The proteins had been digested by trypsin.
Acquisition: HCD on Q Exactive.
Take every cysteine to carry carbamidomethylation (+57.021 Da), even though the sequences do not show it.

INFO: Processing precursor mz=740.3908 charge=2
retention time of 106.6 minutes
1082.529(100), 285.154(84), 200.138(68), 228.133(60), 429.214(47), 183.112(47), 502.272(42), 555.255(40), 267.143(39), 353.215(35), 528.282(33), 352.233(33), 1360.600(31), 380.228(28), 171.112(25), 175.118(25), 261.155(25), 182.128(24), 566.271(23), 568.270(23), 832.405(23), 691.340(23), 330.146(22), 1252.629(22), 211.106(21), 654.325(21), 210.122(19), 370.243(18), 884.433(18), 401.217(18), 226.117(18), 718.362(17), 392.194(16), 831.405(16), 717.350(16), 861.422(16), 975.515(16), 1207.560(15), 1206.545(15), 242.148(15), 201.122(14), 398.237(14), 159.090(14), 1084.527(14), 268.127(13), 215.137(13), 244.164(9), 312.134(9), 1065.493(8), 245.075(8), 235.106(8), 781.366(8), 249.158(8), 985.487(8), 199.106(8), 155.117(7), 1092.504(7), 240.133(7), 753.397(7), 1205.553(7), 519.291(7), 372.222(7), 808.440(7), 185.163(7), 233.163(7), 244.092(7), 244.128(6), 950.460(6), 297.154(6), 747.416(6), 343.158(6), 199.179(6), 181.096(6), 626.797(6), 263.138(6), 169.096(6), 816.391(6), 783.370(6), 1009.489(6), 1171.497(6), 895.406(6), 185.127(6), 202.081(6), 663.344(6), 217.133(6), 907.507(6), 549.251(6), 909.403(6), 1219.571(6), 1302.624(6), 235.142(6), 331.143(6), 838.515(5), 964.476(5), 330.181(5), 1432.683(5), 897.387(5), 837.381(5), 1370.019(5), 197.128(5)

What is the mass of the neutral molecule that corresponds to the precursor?
First m/z − 1.00728, then × 2: 1478.767 Da.

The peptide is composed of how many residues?
Peptide length = 13 residues.

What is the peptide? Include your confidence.
QVGIPTMVVYMNK - 0.99

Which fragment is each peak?
a2 200.138 | b2-H2O 210.122 | b2-NH3 211.106 | b2 228.133 | y2-NH3 244.128 | y2 261.155 | b3-H2O 267.143 | b3-NH3 268.127 | b3 285.154 | internal PTM-H2O 312.134 | internal PTM 330.146 | internal MVV 330.181 | a4 370.243 | b4-H2O 380.228 | y3 392.194 | b4 398.237 | internal PTMV 429.214 | internal PTMVV 528.282 | y4 555.255 | y5 654.325 | internal PTMVVY 691.340 | y6 753.397 | b8-H2O 808.440 | y7 884.433 | b9-H2O 907.507 | y8 985.487 | y9-NH3 1065.493 | y9 1082.529 | y11 1252.629